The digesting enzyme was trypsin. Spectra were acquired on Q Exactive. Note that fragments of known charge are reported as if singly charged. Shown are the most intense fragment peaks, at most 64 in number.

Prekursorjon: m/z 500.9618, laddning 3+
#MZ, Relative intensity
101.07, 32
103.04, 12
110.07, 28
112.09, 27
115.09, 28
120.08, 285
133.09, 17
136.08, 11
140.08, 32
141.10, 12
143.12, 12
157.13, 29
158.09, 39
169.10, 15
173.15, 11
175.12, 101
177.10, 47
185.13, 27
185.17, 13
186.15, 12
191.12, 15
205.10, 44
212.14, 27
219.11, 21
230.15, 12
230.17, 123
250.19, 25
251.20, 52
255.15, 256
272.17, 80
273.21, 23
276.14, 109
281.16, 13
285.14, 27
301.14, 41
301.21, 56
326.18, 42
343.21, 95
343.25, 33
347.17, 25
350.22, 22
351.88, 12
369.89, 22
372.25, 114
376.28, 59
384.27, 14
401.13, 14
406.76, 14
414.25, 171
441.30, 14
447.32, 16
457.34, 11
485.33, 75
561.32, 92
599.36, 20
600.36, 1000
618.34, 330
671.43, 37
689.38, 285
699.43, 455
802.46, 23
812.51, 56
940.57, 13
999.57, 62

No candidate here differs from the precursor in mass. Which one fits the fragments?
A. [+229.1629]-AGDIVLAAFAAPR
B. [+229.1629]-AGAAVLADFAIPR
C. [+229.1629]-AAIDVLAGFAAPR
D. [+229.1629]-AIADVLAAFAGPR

C

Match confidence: 0.99
Fragment assignments:
* 112.09 = immonium R-NH3
* 120.08 = immonium F
* 141.10 = int AP-CO
* 157.13 = int AI-CO
* 158.09 = y1-NH3
* 169.10 = int AP
* 175.12 = y1
* 177.10 = int GF-CO
* 185.13 = int AI
* 191.12 = int FA-CO
* 205.10 = int GF
* 219.11 = int FA
* 230.17 = whole tag
* 255.15 = y2-NH3
* 272.17 = y2
* 273.21 = a1
* 276.14 = int AGF
* 281.16 = y5^2
* 301.21 = b1
* 326.18 = y3-NH3
* 343.21 = y3
* 347.17 = int AGFA
* 372.25 = b2
* 414.25 = y4
* 457.34 = a3
* 485.33 = b3
* 561.32 = y5
* 600.36 = b4
* 618.34 = y6
* 671.43 = a5
* 689.38 = y7
* 699.43 = b5
* 802.46 = y8
* 812.51 = b6
* 940.57 = b8